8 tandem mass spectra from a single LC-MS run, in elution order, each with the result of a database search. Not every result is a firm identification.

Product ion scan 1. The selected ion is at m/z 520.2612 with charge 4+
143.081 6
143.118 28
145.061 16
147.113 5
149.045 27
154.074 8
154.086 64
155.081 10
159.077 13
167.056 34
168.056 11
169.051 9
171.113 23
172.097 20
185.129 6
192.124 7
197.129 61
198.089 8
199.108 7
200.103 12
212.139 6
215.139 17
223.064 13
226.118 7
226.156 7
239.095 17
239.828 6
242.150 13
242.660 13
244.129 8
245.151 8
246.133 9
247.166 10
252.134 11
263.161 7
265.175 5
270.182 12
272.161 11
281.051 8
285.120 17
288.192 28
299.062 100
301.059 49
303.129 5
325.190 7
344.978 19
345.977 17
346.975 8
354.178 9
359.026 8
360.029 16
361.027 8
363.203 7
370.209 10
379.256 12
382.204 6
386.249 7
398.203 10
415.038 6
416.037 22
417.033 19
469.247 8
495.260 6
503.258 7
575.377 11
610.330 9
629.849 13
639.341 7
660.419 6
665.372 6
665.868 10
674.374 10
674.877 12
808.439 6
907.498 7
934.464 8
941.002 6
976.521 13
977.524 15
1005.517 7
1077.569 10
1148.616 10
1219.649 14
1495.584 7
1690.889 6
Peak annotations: none made
Best hit: no confident match

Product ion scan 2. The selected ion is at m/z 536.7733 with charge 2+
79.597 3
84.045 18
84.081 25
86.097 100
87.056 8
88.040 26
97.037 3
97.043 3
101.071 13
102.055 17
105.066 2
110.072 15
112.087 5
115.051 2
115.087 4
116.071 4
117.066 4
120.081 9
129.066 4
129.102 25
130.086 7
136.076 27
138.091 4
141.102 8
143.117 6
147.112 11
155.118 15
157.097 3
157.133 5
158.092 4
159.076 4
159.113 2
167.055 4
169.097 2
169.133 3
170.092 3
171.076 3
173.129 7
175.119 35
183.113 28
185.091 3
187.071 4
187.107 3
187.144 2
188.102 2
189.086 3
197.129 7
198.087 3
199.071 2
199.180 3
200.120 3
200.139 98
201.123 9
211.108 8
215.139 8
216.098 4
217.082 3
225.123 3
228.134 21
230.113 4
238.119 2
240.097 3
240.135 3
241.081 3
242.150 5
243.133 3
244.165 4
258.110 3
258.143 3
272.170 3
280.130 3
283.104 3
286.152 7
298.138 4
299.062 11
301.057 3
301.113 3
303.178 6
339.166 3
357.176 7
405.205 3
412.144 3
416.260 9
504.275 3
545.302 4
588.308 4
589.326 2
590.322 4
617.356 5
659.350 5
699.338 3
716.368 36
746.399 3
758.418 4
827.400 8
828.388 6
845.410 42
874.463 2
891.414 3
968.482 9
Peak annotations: E-H2O immonium (84.045) | L/I immonium (86.097) | a1 (87.056) | Q immonium (101.071) | E immonium (102.055) | R-NH3 immonium (112.087) | y1-NH3 (158.092) | internal EG-CO (159.076) | y1 (175.119) | internal EG (187.071) | a2 (200.139) | b2-NH3 (211.108) | internal LE-CO (215.139) | internal LE-H2O (225.123) | b2 (228.134) | internal LQ (242.150) | internal LE (243.133) | internal EGN-H2O (283.104) | y2-NH3 (286.152) | internal EGN (301.113) | y2 (303.178) | b3-H2O (339.166) | b3 (357.176) | y3 (416.260) | y4 (545.302) | y5 (659.350) | y6-NH3 (699.338) | y6 (716.368) | y7-H2O (827.400) | y7-NH3 (828.388) | y7 (845.410)
Best hit: NLEGNELQR (confidence 99%)
Elemental formula: C43H73N15O17 | Error: +1.1 ppm | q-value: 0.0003

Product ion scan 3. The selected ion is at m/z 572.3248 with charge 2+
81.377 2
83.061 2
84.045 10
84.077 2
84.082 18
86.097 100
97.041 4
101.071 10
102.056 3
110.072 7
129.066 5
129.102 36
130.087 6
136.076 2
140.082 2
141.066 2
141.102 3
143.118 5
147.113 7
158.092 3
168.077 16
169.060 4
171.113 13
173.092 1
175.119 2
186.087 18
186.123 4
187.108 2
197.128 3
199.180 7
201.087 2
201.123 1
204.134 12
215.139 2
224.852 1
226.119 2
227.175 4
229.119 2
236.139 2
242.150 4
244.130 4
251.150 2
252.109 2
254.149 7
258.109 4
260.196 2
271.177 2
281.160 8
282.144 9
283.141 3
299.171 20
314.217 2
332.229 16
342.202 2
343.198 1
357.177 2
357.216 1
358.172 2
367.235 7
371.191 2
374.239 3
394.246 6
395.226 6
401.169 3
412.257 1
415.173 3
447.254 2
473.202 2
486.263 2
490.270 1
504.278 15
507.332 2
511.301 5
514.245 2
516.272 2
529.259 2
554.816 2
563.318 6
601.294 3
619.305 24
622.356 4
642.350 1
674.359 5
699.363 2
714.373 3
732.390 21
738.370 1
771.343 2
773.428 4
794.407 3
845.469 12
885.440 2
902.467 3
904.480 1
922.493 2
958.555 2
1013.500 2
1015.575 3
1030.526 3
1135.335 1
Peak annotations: Q-NH3 immonium (84.045) | K-NH3 immonium (84.082) | L/I immonium (86.097) | a1 (101.071) | y1-H2O (129.102) | y1-NH3 (130.087) | internal GI-CO (143.118) | y1 (147.113) | a2 (158.092) | b2-H2O (168.077) | b2-NH3 (169.060) | internal GI (171.113) | b2 (186.087) | y2-H2O (186.123) | y2-NH3 (187.108) | internal IL-CO (199.180) | internal LD-CO (201.123) | y2 (204.134) | internal IL (227.175) | internal LD (229.119) | y5-NH3^2 (244.130) | a3 (271.177) | b3-H2O (281.160) | b3-NH3 (282.144) | b3 (299.171) | y3-H2O (314.217) | y3 (332.229) | internal LLD (342.202) | internal GDKG (358.172) | b4-H2O (394.246) | b4-NH3 (395.226) | internal LDGD (401.169) | b4 (412.257) | y4 (447.254) | y5-H2O (486.263) | y5 (504.278) | b5-H2O (507.332) | parent-H2O^2 (563.318) | y6-H2O (601.294) | y6 (619.305) | b6-H2O (622.356) | y7-H2O (714.373) | y7 (732.390) | b8-H2O (794.407) | y8 (845.469) | b9-H2O (922.493) | y9 (958.555) | y10 (1015.575)
Best hit: QGILLDGDKGK (confidence 99%)
Elemental formula: C49H86N14O17 | Error: +4.8 ppm | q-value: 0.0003

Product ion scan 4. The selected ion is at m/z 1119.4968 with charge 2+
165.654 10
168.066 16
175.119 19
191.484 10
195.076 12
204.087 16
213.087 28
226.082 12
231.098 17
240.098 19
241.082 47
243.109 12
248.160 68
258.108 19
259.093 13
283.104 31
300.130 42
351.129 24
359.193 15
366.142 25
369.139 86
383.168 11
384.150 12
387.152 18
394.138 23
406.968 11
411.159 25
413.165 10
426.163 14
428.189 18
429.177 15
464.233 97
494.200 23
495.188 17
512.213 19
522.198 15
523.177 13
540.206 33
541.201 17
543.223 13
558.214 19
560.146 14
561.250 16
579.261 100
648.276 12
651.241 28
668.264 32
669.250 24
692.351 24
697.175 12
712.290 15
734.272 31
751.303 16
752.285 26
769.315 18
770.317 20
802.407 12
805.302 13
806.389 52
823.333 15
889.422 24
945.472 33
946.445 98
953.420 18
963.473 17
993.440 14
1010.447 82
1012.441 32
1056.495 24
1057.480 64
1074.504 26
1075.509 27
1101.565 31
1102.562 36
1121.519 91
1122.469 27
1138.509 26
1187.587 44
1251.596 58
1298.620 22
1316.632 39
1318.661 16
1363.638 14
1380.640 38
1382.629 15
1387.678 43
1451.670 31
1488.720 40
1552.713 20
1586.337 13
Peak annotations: a2 (231.098) | b2-H2O (241.082) | y2 (248.160) | b2 (259.093) | internal QGN (300.130) | y3-H2O (359.193) | b3-H2O (369.139) | b3 (387.152) | b4-H2O (426.163) | internal QGNQ (428.189) | internal EQGN (429.177) | y4 (464.233) | b5-H2O (540.206) | b5 (558.214) | y5-H2O (561.250) | y5 (579.261) | b6-H2O (668.264) | b6-NH3 (669.250) | y6 (692.351) | b7-H2O (769.315) | y7 (806.389) | y8-CH4SO (889.422) | y9-CH4SO (946.445) | y8 (953.420) | y9 (1010.447) | y10-CH4SO (1074.504) | y10-CH4SO iso1 (1075.509) | y10 (1138.509) | y11-CH4SO (1187.587) | y11 (1251.596) | y12-CH4SO (1316.632) | y12 (1380.640) | y13-CH4SO (1387.678) | y13 (1451.670) | y14-CH4SO (1488.720) | y14 (1552.713)
Best hit: EEQGNQTAELQGM[Oxidation]NIDSETK (confidence 99%)
Elemental formula: C88H144N26O40S | Error: +1.6 ppm | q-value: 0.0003

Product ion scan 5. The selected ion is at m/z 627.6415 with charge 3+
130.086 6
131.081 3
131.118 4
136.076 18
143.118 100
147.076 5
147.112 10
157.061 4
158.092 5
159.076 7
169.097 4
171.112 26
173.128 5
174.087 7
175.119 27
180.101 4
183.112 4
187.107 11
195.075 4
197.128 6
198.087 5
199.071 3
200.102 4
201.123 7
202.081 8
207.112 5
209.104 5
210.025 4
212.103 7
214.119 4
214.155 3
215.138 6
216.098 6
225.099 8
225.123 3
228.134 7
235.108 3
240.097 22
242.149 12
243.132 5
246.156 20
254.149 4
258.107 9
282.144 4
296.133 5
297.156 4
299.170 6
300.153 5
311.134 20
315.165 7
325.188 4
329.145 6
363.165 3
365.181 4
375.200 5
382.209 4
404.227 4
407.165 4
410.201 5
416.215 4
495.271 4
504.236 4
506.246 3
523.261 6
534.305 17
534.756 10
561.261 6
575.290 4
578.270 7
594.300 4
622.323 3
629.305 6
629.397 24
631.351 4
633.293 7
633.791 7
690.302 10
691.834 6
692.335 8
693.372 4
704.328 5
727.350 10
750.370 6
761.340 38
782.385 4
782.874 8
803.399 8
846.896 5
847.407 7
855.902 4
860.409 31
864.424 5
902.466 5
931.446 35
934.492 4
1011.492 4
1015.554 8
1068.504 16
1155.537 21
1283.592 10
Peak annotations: y1-NH3 (130.086) | y1 (147.112) | y3^2 (197.128) | b2 (214.119) | y9^2 (534.756) | y10^2 (578.270) | y11-H2O^2 (633.293) | y11-NH3^2 (633.791) | y12^2 (691.834) | y12^2 iso1 (692.335) | y9 (1068.504) | y10 (1155.537) | y11 (1283.592)
Best hit: VNGEVVQSSNTNQMVFK (confidence 85%); something unlisted (confidence 15%)
Elemental formula: C79H129N23O28S | Error: -3.8 ppm | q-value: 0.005

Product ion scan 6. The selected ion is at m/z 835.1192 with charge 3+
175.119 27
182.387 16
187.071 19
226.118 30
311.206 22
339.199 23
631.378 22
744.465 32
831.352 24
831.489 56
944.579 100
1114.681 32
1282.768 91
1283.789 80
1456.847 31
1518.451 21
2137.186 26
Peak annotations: y1 (175.119) | b2 (187.071) | internal PAG (226.118) | internal PAGI (339.199) | y5 (631.378) | y6 (744.465) | b9-H2O (831.352) | y7 (831.489) | y8 (944.579) | y10 (1114.681) | y12 (1282.768) | y14 (1456.847)
Best hit: DAQGAATYAVVSSPAGILSLTLLER (confidence 90%)
Elemental formula: C110H183N29O37 | Error: +1.1 ppm | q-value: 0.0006

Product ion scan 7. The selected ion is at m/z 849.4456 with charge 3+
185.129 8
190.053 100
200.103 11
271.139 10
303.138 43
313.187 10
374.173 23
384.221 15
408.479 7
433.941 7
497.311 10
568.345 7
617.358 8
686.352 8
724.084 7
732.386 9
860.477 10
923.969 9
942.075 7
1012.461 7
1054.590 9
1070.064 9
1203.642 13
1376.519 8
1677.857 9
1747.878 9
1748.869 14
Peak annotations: internal IA (185.129) | b1 (190.053) | internal AQ (200.103) | internal AAQ (271.139) | b2 (303.138) | internal AQL (313.187) | b3 (374.173) | internal IAAQ (384.221) | y5 (617.358) | b6 (686.352) | y6 (732.386) | y7 (860.477) | y10 (1203.642) | y14 (1747.878) | y14 iso1 (1748.869)
Best hit: [Acetyl]-M[Oxidation]IAAQLLAYYFTELKDDQVKK (confidence 90%)
Elemental formula: C117H184N26O35S | Error: +0.5 ppm | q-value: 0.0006

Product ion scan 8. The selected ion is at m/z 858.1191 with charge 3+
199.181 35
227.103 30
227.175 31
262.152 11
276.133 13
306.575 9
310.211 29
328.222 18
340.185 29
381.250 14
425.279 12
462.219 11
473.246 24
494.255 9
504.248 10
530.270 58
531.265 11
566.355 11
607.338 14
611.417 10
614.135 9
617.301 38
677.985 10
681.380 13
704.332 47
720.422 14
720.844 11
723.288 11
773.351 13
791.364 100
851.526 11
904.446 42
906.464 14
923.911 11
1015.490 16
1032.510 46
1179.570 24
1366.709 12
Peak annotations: a2 (199.181) | internal PE (227.103) | b2 (227.175) | y2 (262.152) | internal FQ (276.133) | b3-H2O (310.211) | b3 (328.222) | internal PEL (340.185) | b4-H2O (381.250) | y4 (473.246) | y5 (530.270) | internal PELIL (566.355) | b6-H2O (607.338) | y6 (617.301) | internal PELILD (681.380) | y7 (704.332) | b7-H2O (720.422) | y8-H2O (773.351) | y8 (791.364) | b8 (851.526) | y9 (904.446) | y10-NH3 (1015.490) | y10 (1032.510) | y11 (1179.570)
Best hit: LLTAPELILDQWFQLSSSGPNSR (confidence 99%)
Elemental formula: C116H182N30O36 | Error: +0.8 ppm | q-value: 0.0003

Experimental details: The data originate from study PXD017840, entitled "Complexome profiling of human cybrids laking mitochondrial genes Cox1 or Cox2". Sample source (organism): Homo sapiens. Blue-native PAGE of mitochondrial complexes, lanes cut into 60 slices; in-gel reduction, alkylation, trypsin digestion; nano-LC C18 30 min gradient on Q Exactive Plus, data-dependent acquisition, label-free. Conditions of this sample: run type: fraction series; strain: 143B osteosarcoma-derived cybrid; genotype: lacking mitochondrial MT-CO2 (Cox2); extract: blue-native gel slice, in-gel tryptic digest; fraction: 32. Protease for the digest: trypsin. Fragmentation used: HCD.